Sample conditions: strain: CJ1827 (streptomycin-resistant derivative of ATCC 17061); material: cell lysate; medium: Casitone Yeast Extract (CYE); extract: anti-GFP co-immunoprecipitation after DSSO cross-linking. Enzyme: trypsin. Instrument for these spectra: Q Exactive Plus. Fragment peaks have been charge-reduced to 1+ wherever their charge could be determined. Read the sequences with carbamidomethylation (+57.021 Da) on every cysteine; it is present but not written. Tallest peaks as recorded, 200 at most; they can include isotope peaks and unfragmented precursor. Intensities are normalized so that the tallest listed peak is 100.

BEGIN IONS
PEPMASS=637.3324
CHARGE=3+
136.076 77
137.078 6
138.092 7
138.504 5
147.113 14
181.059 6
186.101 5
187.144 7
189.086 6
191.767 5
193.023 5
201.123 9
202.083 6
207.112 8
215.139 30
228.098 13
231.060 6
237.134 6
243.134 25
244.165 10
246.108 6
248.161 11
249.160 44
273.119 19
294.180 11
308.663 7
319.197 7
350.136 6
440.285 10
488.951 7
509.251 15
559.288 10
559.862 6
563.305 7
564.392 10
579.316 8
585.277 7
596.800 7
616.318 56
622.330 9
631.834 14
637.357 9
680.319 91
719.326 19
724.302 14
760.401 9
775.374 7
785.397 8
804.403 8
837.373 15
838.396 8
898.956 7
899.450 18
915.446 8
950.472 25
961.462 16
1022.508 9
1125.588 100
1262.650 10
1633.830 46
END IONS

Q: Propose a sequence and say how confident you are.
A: IYNSAVHPLSFNTFATK [99%]

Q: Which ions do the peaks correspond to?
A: 136.076 Y immonium; 137.078 Y immonium isotope; 147.113 y1; 248.161 y2; 249.160 a2; 273.119 internal NSA; 319.197 y3; 559.288 internal PLSFN; 563.305 y10(2+); 631.834 y11(2+); 760.401 y14(2+); 785.397 b7; 898.956 y16(2+); 915.446 y8; 1125.588 y10; 1262.650 y11; 1633.830 y15

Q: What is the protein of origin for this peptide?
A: Pectate lyase superfamily protein domain-containing protein (SAMN05444388_11268, A0A1M5TWR4), residues 394 to 410.

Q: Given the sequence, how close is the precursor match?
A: Theory gives m/z 637.3317; the error is then +1.0 ppm.